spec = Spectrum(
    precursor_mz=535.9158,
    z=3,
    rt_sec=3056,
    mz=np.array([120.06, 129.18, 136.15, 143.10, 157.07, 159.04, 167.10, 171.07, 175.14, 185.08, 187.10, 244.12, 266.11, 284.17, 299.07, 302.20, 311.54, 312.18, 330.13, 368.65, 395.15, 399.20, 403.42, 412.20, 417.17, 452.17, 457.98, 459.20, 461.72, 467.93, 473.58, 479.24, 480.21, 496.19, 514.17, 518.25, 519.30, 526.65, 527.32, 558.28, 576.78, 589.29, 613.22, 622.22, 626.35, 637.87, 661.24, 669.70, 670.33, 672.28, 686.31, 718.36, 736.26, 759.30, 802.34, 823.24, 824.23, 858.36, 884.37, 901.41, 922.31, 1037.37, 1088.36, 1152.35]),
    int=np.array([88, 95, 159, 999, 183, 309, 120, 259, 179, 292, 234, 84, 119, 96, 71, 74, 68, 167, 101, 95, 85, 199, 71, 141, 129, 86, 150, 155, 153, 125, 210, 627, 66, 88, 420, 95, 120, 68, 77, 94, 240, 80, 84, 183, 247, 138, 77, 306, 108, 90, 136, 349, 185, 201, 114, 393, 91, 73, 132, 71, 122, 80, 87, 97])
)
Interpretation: GIPSVDDVSNYM(ox)HR, 0.99
Modifications: oxidation on M12 | Error: +0.2 ppm | Backbone bonds with an ion: 12 of 13 | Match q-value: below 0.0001 | Protein: Putative HD domain protein (SPN3US_0251, G5DEZ4) | Residues whose order the peaks leave open: G1-I2
Fragment matches: 136.15 [immonium Y], 143.10 [a2], 157.07 [y1-H2O or y2^2+], 171.07 [b2], 175.14 [y1], 311.54 [y4^2+], 312.18 [y2], 368.65 [y5^2+], 459.20 [y3], 461.72 [y7^2+], 479.24 [y12^3+], 519.30 [y8^2+], 576.78 [y9^2+], 622.22 [y4], 626.35 [y10^2+], 669.70 [y11^2+], 718.36 [y12^2+], 736.26 [y5], 823.24 [y6], 824.23 [y6 iso1], 922.31 [y7], 1037.37 [y8], 1152.35 [y9]

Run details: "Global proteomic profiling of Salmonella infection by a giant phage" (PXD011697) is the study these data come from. Sample: Salmonella phage SPN3US. Sample details: material: cells; medium: M9CA medium with glucose. Digestion of the proteins employed trypsin. Instrument of acquisition: Orbitrap Fusion Lumos. Fragment m/z values are accurate only to about 0.5.